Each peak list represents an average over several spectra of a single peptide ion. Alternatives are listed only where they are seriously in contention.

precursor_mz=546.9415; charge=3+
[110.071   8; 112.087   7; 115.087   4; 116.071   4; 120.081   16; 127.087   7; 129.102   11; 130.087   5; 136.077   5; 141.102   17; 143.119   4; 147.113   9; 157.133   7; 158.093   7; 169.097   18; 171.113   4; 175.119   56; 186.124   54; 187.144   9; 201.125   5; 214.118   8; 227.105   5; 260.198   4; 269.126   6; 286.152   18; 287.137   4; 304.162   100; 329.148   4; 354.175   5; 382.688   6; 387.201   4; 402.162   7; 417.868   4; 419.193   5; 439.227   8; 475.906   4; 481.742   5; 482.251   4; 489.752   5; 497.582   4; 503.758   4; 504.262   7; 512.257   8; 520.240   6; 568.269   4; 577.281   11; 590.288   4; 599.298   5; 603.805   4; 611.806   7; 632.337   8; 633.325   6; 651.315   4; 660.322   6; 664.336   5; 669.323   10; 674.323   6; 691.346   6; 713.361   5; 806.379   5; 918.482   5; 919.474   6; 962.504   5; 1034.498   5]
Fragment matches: 175.12 = y1 +R | 304.16 = y2 +E | 419.19 = y3 +D | 520.24 = y4 +T | 633.33 = y5 +I | 713.36 = y13²⁺ | 475.91 = y13³⁺ | 214.12 = b2 +NV | 158.09 = y1-NH3 | 286.15 = y2-H2O | 287.14 = y2-NH3 | 402.16 = y3-NH3 | 186.12 = a2 | 143.12 = internal GI-CO | 171.11 = internal GI | 112.09 = R-NH3 immonium
Possible identities:
1. NVDLALAGITITDER + a potassium ion in place of a proton (+37.956 Da) (site open), probability 90%
Source protein: Glutamine-binding periplasmic protein (glnH, P0AEQ3) | Location: 83-97 | Species: Escherichia coli

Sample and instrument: Species sampled: Escherichia coli. The method of fragmentation was HCD.